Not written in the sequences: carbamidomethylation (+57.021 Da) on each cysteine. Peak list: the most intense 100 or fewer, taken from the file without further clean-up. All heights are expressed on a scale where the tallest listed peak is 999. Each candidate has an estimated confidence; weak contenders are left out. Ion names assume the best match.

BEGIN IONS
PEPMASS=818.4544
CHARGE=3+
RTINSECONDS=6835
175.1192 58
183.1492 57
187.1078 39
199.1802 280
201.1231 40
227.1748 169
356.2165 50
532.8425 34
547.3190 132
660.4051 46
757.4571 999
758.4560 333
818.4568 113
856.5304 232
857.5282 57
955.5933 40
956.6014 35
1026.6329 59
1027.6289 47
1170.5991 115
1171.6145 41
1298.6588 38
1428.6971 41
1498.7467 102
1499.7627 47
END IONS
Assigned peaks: 175.1192 = y1; 547.3190 = y5; 660.4051 = y6; 757.4571 = y7; 856.5304 = y8; 955.5933 = y9; 1026.6329 = y10; 227.1748 = b2; 356.2165 = b3; 1170.5991 = b10; 1498.7467 = b13; 199.1802 = a2; 818.4568 = precursor 3+; 201.1231 = int. SL; 758.4560 = y7 iso1; 857.5282 = y8 iso1; 956.6014 = y9 iso1; 1027.6289 = y10 iso1; 1499.7627 = b13 iso1
Potential peptides:
1. LLEVDSLREDWAAVVPLSALTR | 0.90
Mods: none
Molecular formula: C110H181N29O34
Error: +3.6 ppm
Intensity explained: 92%
Measured neutral mass: 2452.341 Da

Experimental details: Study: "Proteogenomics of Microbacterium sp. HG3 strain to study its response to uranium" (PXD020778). The sample was obtained from Microbacterium sp. The sample: strain: HG3. Enzymatic digestion was performed using trypsin. Instrument: Q Exactive HF.